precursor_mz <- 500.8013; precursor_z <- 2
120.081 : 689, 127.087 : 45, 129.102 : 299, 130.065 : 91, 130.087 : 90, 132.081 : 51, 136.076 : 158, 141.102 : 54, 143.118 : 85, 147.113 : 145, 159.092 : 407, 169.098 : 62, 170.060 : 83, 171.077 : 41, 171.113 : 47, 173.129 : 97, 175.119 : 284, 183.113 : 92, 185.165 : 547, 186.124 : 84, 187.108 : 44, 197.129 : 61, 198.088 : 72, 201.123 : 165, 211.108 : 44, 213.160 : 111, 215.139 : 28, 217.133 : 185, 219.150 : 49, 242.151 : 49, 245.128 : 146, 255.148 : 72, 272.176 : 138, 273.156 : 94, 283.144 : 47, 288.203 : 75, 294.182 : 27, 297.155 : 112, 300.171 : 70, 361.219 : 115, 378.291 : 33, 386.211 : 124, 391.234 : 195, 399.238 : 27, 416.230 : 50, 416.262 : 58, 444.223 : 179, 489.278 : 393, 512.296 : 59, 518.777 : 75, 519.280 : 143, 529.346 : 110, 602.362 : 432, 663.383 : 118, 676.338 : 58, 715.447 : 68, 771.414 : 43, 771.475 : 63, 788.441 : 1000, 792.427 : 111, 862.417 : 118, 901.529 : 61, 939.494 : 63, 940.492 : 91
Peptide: VIWLQSVR (prob. 99%)
Molecular formula: C47H77N13O11
Source protein: Chaperone Ric-8A (RIC8A, Q9NPQ8)
Observed mass: 999.588 Da
Residues the ladder does not order: S6-V7
Fragment ions:
- immonium W, 159.092
- internal SV-H2O, 169.098
- y1, 175.119
- a2, 185.165
- internal SV, 187.108
- b2, 213.160
- internal LQ, 242.151
- internal IW-CO, 272.176
- internal IW, 300.171
- y3, 361.219
- y6-NH3 2+, 386.211
- b3, 399.238
- y4, 489.278
- y5, 602.362
- y6-NH3, 771.414
- y6, 788.441
- y7, 901.529

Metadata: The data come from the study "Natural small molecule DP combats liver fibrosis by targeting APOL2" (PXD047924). The sample comes from Homo sapiens. Sample conditions: strain: LX-2; material: hepatic stellate cell lysate (in vitro labeling); comparison: 10 µM DP-PT probe versus no-probe control. Proteins were proteolysed with trypsin. Run on Q Exactive, fragmented with HCD.